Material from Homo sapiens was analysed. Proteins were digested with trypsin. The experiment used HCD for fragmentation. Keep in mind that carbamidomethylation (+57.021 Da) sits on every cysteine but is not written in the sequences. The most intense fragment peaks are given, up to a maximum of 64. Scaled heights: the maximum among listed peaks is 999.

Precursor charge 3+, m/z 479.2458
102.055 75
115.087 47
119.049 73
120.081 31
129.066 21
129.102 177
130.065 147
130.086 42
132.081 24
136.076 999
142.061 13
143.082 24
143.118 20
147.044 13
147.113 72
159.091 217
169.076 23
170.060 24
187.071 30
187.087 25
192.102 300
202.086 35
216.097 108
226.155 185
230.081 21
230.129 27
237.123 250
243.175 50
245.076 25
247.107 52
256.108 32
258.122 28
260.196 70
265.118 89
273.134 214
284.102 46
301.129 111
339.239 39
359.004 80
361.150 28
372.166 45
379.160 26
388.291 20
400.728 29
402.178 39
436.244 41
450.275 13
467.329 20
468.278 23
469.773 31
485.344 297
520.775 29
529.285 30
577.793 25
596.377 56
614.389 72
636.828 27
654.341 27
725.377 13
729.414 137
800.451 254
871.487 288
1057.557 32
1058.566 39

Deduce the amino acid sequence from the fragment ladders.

A neutral mass of 1434.716 Da follows from the precursor at m/z 479.2458 with charge 3+.

y-ion ladder, read starting at the C-terminus, from H2O plus a proton (19.018):
y1 147.113: +128.095 = K
y2 260.196: +113.083 = L/I
y3 388.291: +128.095 = K
y4 485.344: +97.053 = P
y5 614.389: +129.045 = E
y6 729.414: +115.025 = D
y7 800.451: +71.037 = A
y8 871.487: +71.036 = A
y9 1057.557: +186.070 = W
MH+ - last y ion: 378.17 = a gap, not read here

The b ions, taken from the N-terminus, build up from a proton (1.007):
b2 265.118: +264.111 = a gap that fits T + Y (order open)
b3 379.160: +114.042 = N

Together the steps give [gap 264.111]NWAADEPKLK, with each open stretch written as its mass. Mass does not tell L from I, so L stands for either.

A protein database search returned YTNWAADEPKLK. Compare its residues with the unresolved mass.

264.111 = YT (calculated 264.111)
The peptide's calculated mass is 1434.714 Da.

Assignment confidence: 99%
Marked peaks: y1 147.113, y2 260.196, y3 388.291, y4 485.344, y4 2+ 243.175, y5 614.389, y6 729.414, y7 800.451, y7 2+ 400.728, y8 871.487, y8 2+ 436.244, y9 1057.557, y9 2+ 529.285, y11 2+ 636.828, b2 265.118, b3 379.160, y1-H2O 129.102, y1-NH3 130.086, y4-H2O 467.329, y5-H2O 596.377, y9-NH3 2+ 520.775, y10-NH3 2+ 577.793, b2-H2O 247.107, b3-H2O 361.150, a2 237.123, internal AA-CO 115.087, internal AA 143.082, internal AD 187.071, internal TN 216.097, internal PK 226.155, internal WA-CO 230.129, internal DE 245.076, internal WA 258.122, internal NW-CO 273.134, internal NW 301.129, internal PKL 339.239, internal NWA 372.166, internal TNW 402.178, internal EPKL 468.278, imm(E) 102.055, imm(Y) 136.076, imm(W) 159.091, y9 iso1 1058.566